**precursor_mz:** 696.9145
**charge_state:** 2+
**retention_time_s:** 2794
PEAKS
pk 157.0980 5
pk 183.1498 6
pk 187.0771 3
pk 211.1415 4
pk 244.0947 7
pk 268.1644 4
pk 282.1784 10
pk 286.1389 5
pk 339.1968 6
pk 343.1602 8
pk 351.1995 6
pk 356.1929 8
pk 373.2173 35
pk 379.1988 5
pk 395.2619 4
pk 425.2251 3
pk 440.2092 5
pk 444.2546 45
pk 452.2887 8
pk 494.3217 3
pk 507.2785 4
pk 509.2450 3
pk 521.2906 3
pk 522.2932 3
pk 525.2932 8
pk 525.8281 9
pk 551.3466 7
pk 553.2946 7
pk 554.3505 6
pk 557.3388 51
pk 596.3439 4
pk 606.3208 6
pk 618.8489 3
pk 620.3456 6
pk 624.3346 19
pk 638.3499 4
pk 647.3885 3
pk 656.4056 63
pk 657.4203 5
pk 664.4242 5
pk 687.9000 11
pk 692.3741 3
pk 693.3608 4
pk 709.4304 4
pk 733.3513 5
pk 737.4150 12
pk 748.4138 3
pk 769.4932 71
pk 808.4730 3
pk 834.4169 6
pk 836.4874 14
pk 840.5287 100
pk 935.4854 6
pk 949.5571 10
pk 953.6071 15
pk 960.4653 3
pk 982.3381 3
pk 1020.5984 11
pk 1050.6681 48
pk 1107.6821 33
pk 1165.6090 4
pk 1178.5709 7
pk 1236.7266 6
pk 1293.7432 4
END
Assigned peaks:
373.2173 → y3 +PTR
444.2546 → y4 +A
557.3388 → y5 +L
656.4056 → y6 +V
769.4932 → y7 +L
840.5287 → y8 +A
953.6071 → y9 +I
1050.6681 → y10 +P
525.8281 → y10²⁺
1107.6821 → y11 +G
554.3505 → y11²⁺
1236.7266 → y12 +E
1293.7432 → y13 +G
647.3885 → y13²⁺
157.0980 → b2 +VG
286.1389 → b3 +E
343.1602 → b4 +G
440.2092 → b5 +P
553.2946 → b6 +I
624.3346 → b7 +A
737.4150 → b8 +L
836.4874 → b9 +V
949.5571 → b10 +L
1020.5984 → b11 +A
356.1929 → y3-NH3
606.3208 → b7-H2O
525.2932 → a6
596.3439 → a7
709.4304 → a8
687.9000 → prec-H2O²⁺
183.1498 → int PI-CO
211.1415 → int PI
244.0947 → int GEG
268.1644 → int GPI
282.1784 → int PIA
339.1968 → int GPIA
395.2619 → int PIAL
657.4203 → y6 13C
Candidate sequences:
  VGEGPIALVLAPTR | 0.99
Modifications: none; Molecular formula: C63H109N17O18; Theoretical neutral mass: 1391.8136 Da; Intensity explained: 85%; Backbone bonds with an ion: 11 of 13; Precursor neutral mass: 1391.814 Da; Order not fixed by the main ion series: P12-R14

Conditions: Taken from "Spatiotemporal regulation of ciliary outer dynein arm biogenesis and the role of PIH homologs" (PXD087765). The sample material stems from Trypanosoma brucei. Experimental condition: genotype: PIH1D1 RNAi knockdown. Enzymatic digestion was performed using trypsin. MS/MS acquired on TripleTOF 5600.